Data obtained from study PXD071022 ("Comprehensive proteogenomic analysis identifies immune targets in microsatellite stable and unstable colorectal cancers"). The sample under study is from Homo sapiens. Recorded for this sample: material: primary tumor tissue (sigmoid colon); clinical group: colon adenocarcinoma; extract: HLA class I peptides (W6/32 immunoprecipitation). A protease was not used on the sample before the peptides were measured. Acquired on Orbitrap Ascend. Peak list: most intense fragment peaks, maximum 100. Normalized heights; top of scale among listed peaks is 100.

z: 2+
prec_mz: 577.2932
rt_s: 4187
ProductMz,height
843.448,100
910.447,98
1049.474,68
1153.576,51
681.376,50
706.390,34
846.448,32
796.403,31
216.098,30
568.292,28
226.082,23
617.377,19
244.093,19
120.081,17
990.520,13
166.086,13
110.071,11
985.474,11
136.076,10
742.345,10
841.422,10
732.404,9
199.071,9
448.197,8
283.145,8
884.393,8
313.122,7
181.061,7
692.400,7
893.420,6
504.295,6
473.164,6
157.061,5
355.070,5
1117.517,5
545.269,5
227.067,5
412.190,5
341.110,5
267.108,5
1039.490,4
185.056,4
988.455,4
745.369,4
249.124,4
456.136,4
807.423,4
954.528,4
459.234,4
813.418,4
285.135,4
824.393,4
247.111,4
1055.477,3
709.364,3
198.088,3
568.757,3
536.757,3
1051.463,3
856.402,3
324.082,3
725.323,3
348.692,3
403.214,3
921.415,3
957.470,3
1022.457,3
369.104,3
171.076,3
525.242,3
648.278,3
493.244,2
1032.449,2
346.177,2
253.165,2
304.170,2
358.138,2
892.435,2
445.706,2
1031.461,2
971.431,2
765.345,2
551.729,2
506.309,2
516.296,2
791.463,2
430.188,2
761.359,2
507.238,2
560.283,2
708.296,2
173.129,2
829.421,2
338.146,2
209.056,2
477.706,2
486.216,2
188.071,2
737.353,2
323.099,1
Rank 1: YFHEALRAF (99%)
PTMs: none
Formula: C56H76N14O13
Calculated monoisotopic mass: 1152.5716 Da
Backbone bonds with an ion: 7 of 8
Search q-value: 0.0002
Precursor neutral mass: 1152.572 Da
Stretches of unproven order: E4-A5
Peak assignments:
166.086  y1
506.309  y4
706.390  y6
843.448  y7
990.520  y8
448.197  b3
648.278  b5
761.359  b6
459.234  b7^2+
430.188  b3-H2O
283.145  a2
568.292  precursor-H2O^2+
1153.576  precursor
338.146  internal-HEA
110.071  imm(H)
120.081  imm(F)
136.076  imm(Y)
Further peaks fit a co-eluting peptide: NENDIRVM(ox)F [z=2] - b2 244.093, y2 313.122, b3 358.138, y3 412.190, b4 473.164, y5 681.376, b6 742.345, y6 796.403, b7 841.422, y7 910.447, b8 988.455, y8 1039.490